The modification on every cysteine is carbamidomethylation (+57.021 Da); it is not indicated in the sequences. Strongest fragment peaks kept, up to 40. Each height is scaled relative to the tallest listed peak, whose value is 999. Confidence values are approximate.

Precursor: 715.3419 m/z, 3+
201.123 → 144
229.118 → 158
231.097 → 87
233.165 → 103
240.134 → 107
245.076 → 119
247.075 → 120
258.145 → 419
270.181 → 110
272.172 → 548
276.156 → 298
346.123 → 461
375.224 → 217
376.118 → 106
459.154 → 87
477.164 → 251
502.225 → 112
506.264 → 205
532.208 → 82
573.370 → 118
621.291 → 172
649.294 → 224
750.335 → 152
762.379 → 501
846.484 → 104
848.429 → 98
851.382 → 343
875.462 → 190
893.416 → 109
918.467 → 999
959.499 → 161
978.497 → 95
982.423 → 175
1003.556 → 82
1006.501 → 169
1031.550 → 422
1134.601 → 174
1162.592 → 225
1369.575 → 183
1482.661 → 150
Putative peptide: GVLFTREDLMMTEDMVEK, probability 99%
Mods: none
Elemental formula: C91H150N22O31S3
Calculated monoisotopic mass: 2142.9999 Da
Bonds covered: 10 of 17
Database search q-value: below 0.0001
Neutral mass: 2143.004 Da
Annotated peaks:
b8: 918.47
TED internal: 346.12
b9: 1031.55
y2-H2O: 258.15
y7: 851.38
y2: 276.16
MTED internal: 477.16
b10: 1162.59
y3: 375.22
y4: 506.26
y8: 982.42
a10: 1134.60
y5: 621.29
DL internal: 229.12
y6: 750.34
DL-CO internal: 201.12
DM internal: 247.08
ED internal: 245.08
TRED internal: 502.23
b3: 270.18
EDM internal: 376.12
TE internal: 231.10
a9: 1003.56

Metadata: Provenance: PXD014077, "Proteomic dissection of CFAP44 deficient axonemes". The analysed material came from Leishmania mexicana MHOM/GT/2001/U1103. Sample conditions: strain: MHOM/GT/2001/U1103 Cas9 T7; material: flagellar skeletons (axonemes) of promastigotes; genotype: parental (Cas9 T7); extract: detergent- and salt-insoluble flagellar skeleton fraction. The sample was digested using trypsin. The measurements used Q Exactive as the mass spectrometer and HCD for fragmentation.